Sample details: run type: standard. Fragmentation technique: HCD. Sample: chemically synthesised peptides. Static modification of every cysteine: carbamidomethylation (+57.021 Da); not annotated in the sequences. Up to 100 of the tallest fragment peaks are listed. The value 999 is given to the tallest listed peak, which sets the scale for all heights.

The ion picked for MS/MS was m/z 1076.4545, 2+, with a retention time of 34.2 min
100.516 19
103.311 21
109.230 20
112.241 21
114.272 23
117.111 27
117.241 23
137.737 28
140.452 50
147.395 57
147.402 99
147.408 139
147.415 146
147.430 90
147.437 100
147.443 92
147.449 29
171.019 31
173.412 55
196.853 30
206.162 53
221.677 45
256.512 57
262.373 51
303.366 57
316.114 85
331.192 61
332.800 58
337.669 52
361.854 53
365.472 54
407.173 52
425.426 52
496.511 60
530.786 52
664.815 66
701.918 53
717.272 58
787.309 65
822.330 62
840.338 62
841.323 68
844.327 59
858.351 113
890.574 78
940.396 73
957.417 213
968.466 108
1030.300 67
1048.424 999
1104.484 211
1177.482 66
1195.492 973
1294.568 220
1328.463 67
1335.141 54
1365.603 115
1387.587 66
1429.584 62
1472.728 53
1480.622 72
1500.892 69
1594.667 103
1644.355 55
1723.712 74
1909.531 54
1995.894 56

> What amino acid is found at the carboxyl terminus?
The residue is lysine (K).

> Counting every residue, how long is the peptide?
It has 18 residues.

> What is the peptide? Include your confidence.
AEDIENDAVFPEEQEECK
Probability correct: 99%

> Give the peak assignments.
- 316.11: b3
- 787.31: b7
- 822.33: y6
- 840.34: b8-H2O
- 841.32: b8-NH3
- 858.35: b8
- 940.40: b9-NH3
- 957.42: b9
- 1048.42: y8
- 1104.48: b10
- 1177.48: y9-H2O
- 1195.49: y9
- 1294.57: y10
- 1365.60: y11
- 1480.62: y12
- 1594.67: y13
- 1723.71: y14

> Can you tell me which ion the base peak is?
Identity of m/z 1048.424: y8 - the last 8 residues (PEEQEECK), charge 1+.

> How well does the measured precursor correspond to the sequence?
Error -0.3 ppm vs. calculated m/z 1076.4548.